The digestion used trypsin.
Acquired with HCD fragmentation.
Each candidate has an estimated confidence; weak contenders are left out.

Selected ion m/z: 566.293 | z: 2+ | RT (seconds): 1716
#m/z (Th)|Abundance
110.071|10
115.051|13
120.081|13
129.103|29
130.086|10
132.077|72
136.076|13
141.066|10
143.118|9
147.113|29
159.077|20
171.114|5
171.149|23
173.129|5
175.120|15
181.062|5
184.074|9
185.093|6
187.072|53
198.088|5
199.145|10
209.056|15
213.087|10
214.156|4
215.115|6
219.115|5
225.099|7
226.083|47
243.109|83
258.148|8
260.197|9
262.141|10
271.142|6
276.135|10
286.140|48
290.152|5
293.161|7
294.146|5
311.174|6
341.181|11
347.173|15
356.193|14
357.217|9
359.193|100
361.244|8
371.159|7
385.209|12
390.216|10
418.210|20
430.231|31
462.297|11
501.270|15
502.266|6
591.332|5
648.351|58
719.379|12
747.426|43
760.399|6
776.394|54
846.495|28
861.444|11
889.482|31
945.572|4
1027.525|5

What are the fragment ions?
147.113 = y1 +K | 262.141 = y2 +D | 359.193 = y3 +P | 430.231 = y4 +A | 501.270 = y5 +A | 719.379 = y7 +AF | 776.394 = y8 +G | 889.482 = y9 +I | 243.109 = b2 +NQ | 356.193 = b3 +I | 129.103 = y1-H2O | 130.086 = y1-NH3 | 341.181 = y3-H2O | 225.099 = b2-H2O | 226.083 = b2-NH3 | 215.115 = a2 | 143.118 = internal IG-CO | 171.114 = internal IG | 185.093 = internal PD-CO | 213.087 = internal PD | 219.115 = internal AF | 276.135 = internal GAF | 290.152 = internal AFA | 347.173 = internal GAFA | 120.081 = imm F

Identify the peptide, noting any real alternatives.
1. NQIGAFAAPDK (firm)